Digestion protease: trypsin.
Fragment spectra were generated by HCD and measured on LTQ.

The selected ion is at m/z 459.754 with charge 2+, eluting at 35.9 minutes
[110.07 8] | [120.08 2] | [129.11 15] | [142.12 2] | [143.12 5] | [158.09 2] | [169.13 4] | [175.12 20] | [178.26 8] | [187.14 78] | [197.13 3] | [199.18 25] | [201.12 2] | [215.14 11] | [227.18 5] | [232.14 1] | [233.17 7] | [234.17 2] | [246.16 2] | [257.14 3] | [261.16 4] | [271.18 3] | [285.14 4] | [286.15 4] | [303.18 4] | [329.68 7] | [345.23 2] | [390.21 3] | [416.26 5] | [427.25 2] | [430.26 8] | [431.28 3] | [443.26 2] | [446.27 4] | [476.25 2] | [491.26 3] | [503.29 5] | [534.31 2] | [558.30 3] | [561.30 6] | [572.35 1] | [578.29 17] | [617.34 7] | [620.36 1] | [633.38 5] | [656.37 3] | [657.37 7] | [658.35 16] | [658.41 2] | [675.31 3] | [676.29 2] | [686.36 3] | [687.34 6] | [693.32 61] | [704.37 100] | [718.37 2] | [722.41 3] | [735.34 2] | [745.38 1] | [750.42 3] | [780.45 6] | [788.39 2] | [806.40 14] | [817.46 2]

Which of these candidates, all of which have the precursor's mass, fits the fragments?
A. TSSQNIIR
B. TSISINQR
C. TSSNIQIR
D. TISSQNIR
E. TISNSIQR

Answer: E, TISNSIQR.

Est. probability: 99%
Fragment matches: 175.12 [y1] | 303.18 [y2] | 416.26 [y3] | 503.29 [y4] | 617.34 [y5] | 704.37 [y6] | 817.46 [y7] | 215.14 [b2] | 158.09 [y1-NH3] | 286.15 [y2-NH3] | 686.36 [y6-H2O] | 687.34 [y6-NH3] | 197.13 [b2-H2O] | 187.14 [a2] | 201.12 [internal-IS]